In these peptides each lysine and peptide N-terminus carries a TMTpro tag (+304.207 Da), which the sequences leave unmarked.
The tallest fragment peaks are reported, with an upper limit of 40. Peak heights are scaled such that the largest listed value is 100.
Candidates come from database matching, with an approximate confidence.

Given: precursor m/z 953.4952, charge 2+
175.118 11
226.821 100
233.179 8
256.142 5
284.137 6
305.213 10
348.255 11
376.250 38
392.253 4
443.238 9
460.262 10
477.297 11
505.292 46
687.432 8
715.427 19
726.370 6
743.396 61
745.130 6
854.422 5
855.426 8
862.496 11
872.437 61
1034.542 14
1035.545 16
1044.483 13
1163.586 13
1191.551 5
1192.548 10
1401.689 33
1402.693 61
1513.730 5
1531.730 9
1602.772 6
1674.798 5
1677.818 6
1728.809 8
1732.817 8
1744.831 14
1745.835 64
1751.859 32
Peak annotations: {"y1": 175.118, "internal-PW-CO": 256.142, "internal-PW": 284.137, "cleaved tag": 305.213, "a1": 348.255, "b1": 376.250, "y3-NH3": 443.238, "y3": 460.262, "a2": 477.297, "b2": 505.292, "a4": 687.432, "b4": 715.427, "y5-NH3": 726.370, "y5": 743.396, "y6-H2O": 854.422, "b5": 862.496, "y6": 872.437, "b7": 1034.542, "b7 isotope": 1035.545, "y8": 1044.483, "b8": 1163.586, "y9": 1191.551, "y11": 1401.689}
Top hit: AEPLFGDEPWWVR - 99%
Mods: only the fixed ones; Mass error: +0.7 ppm; Intensity explained: 54%; Bonds covered: 8 of 12; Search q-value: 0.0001

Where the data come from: Enzyme used for proteolysis: trypsin. Instrument | Orbitrap Fusion Lumos.